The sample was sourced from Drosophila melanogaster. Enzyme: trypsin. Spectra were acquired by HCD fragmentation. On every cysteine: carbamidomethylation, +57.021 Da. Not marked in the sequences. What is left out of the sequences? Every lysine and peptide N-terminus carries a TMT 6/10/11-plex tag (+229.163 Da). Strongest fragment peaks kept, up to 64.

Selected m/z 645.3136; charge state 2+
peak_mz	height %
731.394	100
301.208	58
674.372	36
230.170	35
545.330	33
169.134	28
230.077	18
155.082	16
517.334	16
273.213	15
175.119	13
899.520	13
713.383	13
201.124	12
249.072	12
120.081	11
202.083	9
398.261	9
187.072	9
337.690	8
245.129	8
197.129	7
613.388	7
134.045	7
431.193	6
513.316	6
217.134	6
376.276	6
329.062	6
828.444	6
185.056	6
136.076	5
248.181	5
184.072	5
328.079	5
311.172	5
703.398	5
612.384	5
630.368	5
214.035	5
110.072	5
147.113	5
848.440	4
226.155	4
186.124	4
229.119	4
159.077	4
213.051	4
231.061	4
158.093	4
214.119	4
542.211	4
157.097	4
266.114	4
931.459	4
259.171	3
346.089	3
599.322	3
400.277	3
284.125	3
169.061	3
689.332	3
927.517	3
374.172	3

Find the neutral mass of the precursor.
Take the m/z, subtract 1.00728, multiply what remains by 2, and you get 1288.613 Da.

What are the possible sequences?
1. APFEGPVNDD (near certain)

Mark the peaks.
{"imm(F)": 120.081, "y1": 134.045, "internal GP": 155.082, "internal EG-CO": 159.077, "internal EG-H2O": 169.061, "internal PV-CO": 169.134, "internal VN-CO": 186.124, "internal EG": 187.072, "internal PV": 197.129, "internal ND-CO": 202.083, "internal VN": 214.119, "internal PF-CO": 217.134, "internal ND": 230.077, "cleaved tag": 230.170, "y2-H2O": 231.061, "internal PF": 245.129, "y2": 249.072, "internal EGP-H2O": 266.114, "a1": 273.213, "internal EGP": 284.125, "b1": 301.208, "internal PVN": 311.172, "y3-NH3": 346.089, "internal PFE": 374.172, "b2": 398.261, "internal PFEG": 431.193, "a3": 517.334, "y5-NH3": 542.211, "b3": 545.330, "b4": 674.372, "a5": 703.398, "b5-H2O": 713.383, "b5": 731.394, "b6": 828.444, "a7": 899.520, "b7": 927.517}

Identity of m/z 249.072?
At m/z 249.072 the ion is y2, which denotes the last 2 residues (DD), charge 1+.